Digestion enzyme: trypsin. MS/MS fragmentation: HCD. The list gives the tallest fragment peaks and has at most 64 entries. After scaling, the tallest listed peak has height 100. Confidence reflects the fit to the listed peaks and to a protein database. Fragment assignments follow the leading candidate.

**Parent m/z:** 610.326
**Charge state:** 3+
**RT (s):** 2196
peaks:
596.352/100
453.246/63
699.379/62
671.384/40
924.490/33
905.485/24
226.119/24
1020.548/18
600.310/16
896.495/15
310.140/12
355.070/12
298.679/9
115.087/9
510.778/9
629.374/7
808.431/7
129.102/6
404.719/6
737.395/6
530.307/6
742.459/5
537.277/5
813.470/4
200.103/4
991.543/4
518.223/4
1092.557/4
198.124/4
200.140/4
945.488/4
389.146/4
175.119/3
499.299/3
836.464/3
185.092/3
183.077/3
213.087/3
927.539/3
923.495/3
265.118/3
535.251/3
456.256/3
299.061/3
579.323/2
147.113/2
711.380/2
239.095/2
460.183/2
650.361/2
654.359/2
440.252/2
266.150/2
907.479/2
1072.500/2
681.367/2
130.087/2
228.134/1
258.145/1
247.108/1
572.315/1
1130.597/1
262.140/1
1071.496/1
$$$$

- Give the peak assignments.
  y1 175.119
internal PD-CO 185.092
internal PQ-CO 198.124
internal VQ-CO 200.140
internal PD 213.087
internal PQ 226.119
internal VQ 228.134
y5++ 298.679
internal PPD 310.140
y7++ 404.719
y8++ 453.246
b4 456.256
y4 499.299
internal PQPPD 535.251
a6 572.315
y5-NH3 579.323
y5 596.352
b6 600.310
a7 671.384
b7-H2O 681.367
b7 699.379
y6 711.380
y7 808.431
a9 896.495
y8 905.485
b9 924.490
y10 1130.597

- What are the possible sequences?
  {"RAVESGVPQPPDPPVQR": 0.99}